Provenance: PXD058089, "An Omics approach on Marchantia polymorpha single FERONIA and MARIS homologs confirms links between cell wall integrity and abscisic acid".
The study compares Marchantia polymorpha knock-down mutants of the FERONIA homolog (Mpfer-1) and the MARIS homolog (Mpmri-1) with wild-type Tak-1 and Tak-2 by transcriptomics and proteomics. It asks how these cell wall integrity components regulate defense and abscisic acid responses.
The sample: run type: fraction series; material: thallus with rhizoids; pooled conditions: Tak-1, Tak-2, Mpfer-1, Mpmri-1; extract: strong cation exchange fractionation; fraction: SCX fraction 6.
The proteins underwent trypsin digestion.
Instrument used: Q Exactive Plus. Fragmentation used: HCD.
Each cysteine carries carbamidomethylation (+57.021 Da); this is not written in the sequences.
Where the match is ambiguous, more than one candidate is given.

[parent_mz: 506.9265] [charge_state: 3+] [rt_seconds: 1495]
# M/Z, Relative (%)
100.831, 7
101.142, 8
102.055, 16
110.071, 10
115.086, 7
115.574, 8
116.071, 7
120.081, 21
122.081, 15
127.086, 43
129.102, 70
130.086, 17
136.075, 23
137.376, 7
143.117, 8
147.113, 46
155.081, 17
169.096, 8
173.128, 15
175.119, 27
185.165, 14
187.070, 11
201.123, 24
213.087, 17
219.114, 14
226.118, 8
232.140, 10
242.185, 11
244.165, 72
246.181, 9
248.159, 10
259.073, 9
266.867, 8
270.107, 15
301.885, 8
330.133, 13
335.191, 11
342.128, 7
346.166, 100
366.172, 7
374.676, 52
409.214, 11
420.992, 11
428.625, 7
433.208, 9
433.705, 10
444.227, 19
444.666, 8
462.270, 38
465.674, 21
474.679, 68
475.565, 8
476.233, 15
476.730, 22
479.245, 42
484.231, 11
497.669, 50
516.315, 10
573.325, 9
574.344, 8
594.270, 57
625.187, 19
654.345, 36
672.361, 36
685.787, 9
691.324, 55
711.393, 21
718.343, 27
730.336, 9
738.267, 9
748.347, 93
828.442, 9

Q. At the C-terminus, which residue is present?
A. K = lysine.

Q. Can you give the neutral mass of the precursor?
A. A neutral mass of 1517.758 Da follows from (m/z − 1.00728) × 3.

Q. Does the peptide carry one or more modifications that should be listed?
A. The answer is yes: deamidation on N10.

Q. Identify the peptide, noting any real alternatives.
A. LKAEETVGPN(deam)GSSTK, secure, 99%

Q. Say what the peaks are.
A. 102.055 imm. E, 116.071 y2-NH3^2, 129.102 y1-H2O, 130.086 y1-NH3, 147.113 y1, 242.185 b2, 248.159 y2, 270.107 internal GPN(deam), 335.191 y3, 346.166 y7^2, 374.676 y8^2, 479.245 y5, 594.270 y6, 654.345 b6-H2O, 672.361 b6, 691.324 y7, 730.336 y8-H2O, 748.347 y8, 828.442 b8

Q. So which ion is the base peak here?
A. At m/z 346.166 the ion is y7^2, which denotes the last 7 residues (PNGSSTK), charge 2+.

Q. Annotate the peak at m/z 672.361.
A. m/z 672.361 corresponds to b6, i.e. the first 6 residues (LKAEET), charge 1+.